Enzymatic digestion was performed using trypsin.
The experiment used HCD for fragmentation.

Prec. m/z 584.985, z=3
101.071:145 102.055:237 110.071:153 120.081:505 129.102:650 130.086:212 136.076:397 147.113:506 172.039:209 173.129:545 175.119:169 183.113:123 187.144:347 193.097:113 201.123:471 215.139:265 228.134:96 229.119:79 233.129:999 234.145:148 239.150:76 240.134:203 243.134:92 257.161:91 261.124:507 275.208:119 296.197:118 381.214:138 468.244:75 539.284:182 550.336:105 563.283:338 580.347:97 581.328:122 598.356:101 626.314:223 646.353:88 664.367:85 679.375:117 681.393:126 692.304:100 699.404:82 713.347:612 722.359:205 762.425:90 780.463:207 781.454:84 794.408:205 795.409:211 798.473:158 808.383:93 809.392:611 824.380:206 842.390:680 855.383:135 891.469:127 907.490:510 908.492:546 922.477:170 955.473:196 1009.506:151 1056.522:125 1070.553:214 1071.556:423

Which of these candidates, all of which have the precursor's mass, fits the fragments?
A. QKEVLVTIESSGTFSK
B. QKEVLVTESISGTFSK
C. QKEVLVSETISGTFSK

A, that is, QKEVLVTIESSGTFSK.

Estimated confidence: 0.99
Identified fragments:
147.11 y1 +K
234.15 y2 +S
381.21 y3 +F
539.28 y5 +GT
626.31 y6 +S
713.35 y7 +S
842.39 y8 +E
955.47 y9 +I
1056.52 y10 +T
257.16 b2 +QK
598.36 b5 +EVL
798.47 b7 +VT
129.10 y1-H2O
130.09 y1-NH3
824.38 y8-H2O
239.15 b2-H2O
240.13 b2-NH3
120.08 b2-H2O^2+
468.24 b4-NH3
580.35 b5-H2O
581.33 b5-NH3
780.46 b7-H2O
795.41 b15-NH3^2+
101.07 a1
102.06 immonium E